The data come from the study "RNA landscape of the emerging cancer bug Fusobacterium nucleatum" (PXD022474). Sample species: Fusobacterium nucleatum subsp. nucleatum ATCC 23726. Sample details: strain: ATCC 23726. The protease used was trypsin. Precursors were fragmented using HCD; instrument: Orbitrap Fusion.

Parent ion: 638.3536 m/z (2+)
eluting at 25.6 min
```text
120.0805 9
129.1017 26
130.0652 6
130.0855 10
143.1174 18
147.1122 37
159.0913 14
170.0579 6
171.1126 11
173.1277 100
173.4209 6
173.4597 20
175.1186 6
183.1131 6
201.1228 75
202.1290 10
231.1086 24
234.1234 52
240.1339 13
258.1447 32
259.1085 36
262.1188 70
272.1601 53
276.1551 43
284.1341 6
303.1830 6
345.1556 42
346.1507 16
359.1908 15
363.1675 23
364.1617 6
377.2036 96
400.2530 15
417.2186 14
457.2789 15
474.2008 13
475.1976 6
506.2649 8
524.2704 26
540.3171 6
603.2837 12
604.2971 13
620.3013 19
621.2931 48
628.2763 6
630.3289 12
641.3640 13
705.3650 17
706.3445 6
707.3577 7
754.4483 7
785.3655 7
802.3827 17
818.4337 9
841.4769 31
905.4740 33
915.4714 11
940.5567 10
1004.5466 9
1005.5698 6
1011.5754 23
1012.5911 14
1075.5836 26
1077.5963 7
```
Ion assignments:
  147.1122 y1 +K
  400.2530 y4 +PGV
  457.2789 y5 +G
  705.3650 y7 +TM[Oxidation]
  818.4337 y8 +L
  905.4740 y9 +S
  1004.5466 y10 +V
  1075.5836 y11 +A
  201.1228 b2 +TV
  272.1601 b3 +A
  129.1017 y1-H2O
  130.0855 y1-NH3
  540.3171 y6-CH4SO
  641.3640 y7-CH4SO
  754.4483 y8-CH4SO
  841.4769 y9-CH4SO
  1011.5754 y11-CH4SO
  183.1131 b2-H2O
  173.1277 a2
  240.1339 internal-AVS-H2O
  258.1447 internal-AVS
Peptide candidates:
#1 TVAVSLTM[Oxidation]GPGVK (0.99)
Mods: oxidation on M8 | Chemical formula: C55H98N14O18S | Error: +1.7 ppm | Protein match: Large ribosomal subunit protein uL1 (rplA, Q8RHI3) | Location: 212-224 | Taxon: Fusobacterium nucleatum | Measured neutral mass: 1274.693 Da